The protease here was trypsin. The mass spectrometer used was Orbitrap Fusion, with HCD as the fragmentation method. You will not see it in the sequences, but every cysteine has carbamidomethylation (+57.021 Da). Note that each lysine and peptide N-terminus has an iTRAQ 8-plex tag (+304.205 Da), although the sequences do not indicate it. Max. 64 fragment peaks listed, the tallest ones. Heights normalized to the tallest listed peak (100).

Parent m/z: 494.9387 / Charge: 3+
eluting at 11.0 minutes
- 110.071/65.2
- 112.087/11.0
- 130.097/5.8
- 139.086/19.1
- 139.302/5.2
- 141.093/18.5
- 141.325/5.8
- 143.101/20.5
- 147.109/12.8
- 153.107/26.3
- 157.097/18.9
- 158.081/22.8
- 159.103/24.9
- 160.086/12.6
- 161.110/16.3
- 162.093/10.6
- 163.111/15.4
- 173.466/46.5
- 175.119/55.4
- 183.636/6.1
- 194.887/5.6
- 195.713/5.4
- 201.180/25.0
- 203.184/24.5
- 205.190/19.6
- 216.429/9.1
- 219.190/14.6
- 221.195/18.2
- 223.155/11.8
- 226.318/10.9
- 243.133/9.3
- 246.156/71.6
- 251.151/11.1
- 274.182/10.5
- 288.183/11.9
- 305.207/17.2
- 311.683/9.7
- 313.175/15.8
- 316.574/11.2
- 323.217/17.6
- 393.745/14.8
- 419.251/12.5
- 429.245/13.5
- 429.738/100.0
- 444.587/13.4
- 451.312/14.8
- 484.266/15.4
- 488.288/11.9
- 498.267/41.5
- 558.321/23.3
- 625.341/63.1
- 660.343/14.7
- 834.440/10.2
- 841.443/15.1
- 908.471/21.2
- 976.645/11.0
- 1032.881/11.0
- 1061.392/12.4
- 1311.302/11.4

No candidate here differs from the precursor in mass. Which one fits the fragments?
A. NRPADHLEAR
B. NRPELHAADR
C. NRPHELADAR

A, that is, NRPADHLEAR.

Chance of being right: 0.99
Labelled peaks: [(429.738, "b5++"), (246.156, "y2+"), (110.071, "H immonium"), (625.341, "y5+"), (175.119, "y1+"), (498.267, "b6++"), (558.321, "b2-NH3+"), (908.471, "y8+"), (313.175, "y5++"), (841.443, "b5-NH3+"), (419.251, "b1+"), (488.288, "y4+"), (288.183, "b2++"), (223.155, "int HL-CO"), (251.151, "int HL"), (112.087, "R-NH3 immonium"), (243.133, "int LE")]